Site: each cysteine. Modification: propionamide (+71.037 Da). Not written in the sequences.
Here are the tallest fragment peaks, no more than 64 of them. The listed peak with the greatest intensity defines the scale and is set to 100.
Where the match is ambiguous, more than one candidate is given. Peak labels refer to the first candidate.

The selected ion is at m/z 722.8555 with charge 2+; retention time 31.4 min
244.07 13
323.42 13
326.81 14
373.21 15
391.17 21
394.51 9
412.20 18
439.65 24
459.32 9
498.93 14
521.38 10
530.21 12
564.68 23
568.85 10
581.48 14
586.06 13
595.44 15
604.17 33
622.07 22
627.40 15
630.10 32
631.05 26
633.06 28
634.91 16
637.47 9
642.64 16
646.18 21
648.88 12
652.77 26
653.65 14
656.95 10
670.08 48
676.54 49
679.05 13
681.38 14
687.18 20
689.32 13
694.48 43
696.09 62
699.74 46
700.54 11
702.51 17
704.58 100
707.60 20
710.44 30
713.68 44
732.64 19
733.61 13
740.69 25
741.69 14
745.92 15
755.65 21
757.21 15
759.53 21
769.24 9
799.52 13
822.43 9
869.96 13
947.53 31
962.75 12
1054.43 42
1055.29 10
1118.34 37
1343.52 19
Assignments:
391.17 y3 +SER
604.17 y5 +NV
1118.34 y11
687.18 y14^2 +LAA
1054.43 b12
713.68 prec-H2O^2
1055.29 b12 M+1
What it could be:
1. ALAAGGDGVENVSER - firm, 99%
Elemental formula: C58H97N19O24
Calculated mass: 1443.6954 Da
Error: +0.7 ppm
Cleavages seen: 4 of 14
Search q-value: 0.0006
Protein: DUF883 domain-containing protein (Defa_29600, A0ABQ0ECL7)

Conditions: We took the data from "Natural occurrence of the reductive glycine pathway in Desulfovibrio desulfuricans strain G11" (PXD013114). Source organism: Desulfovibrio falkowii. Sample conditions: strain: G11 (DSM 7057); material: cells; medium: heterotrophic (acetate/H2/CO2/sulphate); time: late exponential phase. The protein sample was treated with trypsin for digestion. Spectra were acquired by CID fragmentation; the instrument was LTQ Orbitrap. MS2 resolution: low (0.5 m/z tolerance).